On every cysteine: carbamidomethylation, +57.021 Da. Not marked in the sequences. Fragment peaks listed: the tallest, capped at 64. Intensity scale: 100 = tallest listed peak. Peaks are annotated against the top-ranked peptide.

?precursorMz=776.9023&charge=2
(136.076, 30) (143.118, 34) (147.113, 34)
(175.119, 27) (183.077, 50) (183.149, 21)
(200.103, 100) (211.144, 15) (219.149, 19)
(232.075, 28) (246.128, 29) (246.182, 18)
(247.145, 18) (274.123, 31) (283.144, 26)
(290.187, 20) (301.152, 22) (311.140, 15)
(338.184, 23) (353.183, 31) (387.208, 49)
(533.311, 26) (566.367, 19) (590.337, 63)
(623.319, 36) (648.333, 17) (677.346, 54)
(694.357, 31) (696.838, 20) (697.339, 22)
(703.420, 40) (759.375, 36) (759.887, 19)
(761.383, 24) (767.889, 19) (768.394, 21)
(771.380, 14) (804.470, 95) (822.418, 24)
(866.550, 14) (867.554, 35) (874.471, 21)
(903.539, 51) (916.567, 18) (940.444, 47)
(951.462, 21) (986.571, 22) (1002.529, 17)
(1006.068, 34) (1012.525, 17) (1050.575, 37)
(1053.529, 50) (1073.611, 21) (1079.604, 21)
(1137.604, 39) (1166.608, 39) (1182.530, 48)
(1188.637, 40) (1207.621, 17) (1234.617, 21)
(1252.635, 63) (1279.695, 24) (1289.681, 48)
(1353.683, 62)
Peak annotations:
y9 1053.529
b3 387.208
y8 940.444
y10 1166.608
y7-H2O 759.375
b2 274.123
imm(Y) 136.076
a2 246.128
y1 175.119
y5 533.311
y11 1279.695
parent-NH3²⁺ 768.394
y6 648.333
Sequence: CLLLLYEDIGTSR
Posterior probability: 90%
Mods: only the fixed ones
Molecular formula: C68H113N17O22S
Theoretical neutral mass: 1551.7967 Da
Protein match: Transmembrane protein adipocyte-associated 1 (TPRA1, Q86W33)
Organism: Homo sapiens
Neutral mass: 1551.790 Da

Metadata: The material is from Homo sapiens. Sample details: strain: HEK-293T; material: cells; genotype: Flag-CDK4 overexpression; treatment: anti-Flag immunoprecipitation; time: 48 h after transfection; extract: Flag M2-agarose pull-down, SDS-PAGE. Protease: trypsin. Peptides were fragmented with HCD and the spectra were recorded on Orbitrap Fusion Lumos.